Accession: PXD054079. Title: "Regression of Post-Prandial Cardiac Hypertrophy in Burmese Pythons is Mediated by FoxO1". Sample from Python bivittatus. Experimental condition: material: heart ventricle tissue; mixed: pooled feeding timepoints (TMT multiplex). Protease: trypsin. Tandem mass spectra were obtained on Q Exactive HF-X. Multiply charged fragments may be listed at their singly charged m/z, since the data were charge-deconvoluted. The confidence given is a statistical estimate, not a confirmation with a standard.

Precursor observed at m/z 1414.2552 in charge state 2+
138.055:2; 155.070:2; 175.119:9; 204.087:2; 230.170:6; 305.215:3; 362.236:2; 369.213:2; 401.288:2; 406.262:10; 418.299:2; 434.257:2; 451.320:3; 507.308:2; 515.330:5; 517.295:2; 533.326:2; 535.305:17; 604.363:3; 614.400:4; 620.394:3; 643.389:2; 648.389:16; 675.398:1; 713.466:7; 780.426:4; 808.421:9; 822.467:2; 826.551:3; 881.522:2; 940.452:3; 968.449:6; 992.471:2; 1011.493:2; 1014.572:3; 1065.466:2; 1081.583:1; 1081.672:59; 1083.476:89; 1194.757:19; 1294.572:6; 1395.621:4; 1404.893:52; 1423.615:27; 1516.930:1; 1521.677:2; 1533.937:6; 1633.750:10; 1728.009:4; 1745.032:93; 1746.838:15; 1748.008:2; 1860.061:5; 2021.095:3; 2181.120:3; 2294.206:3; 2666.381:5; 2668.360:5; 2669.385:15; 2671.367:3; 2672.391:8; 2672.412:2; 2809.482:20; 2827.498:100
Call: [+304.2071]-TELC[+57.0215]C[+57.0215]DPNEPILPSAIVVNLLR
Confidence: 99%
Not ruled out: none
Mods: a TMTpro tag on the N-terminus, carbamidomethylation on C4 and carbamidomethylation on C5 | Error: +0.5 ppm | Bonds covered: 16 of 21 | Source protein: NLR family member X1 (NLRX1, A0A9F2R7V6) | Stretches of unproven order: P7-N8, P10-I11, P13-A15
Peak assignments: 175.119 = y1 | 401.288 = y3 | 515.330 = y4 | 614.400 = y5 | 713.466 = y6 | 826.551 = y7 | 1081.672 = y10 | 1194.757 = y11 | 1404.893 = y13 | 1533.937 = y14 | 1745.032 = y16 | 1860.061 = y17 | 406.262 = b1 | 535.305 = b2 | 648.389 = b3 | 808.421 = b4 | 968.449 = b5 | 1083.476 = b6 | 1294.572 = b8 | 1423.615 = b9 | 1633.750 = b11 | 1746.838 = b12 | 1728.009 = y16-NH3 | 517.295 = b2-H2O | 1065.466 = b6-H2O | 507.308 = a2 | 620.394 = a3 | 780.426 = a4 | 940.452 = a5 | 1395.621 = a9 | 2827.498 = p | 369.213 = int. LPSA | 305.215 = whole tag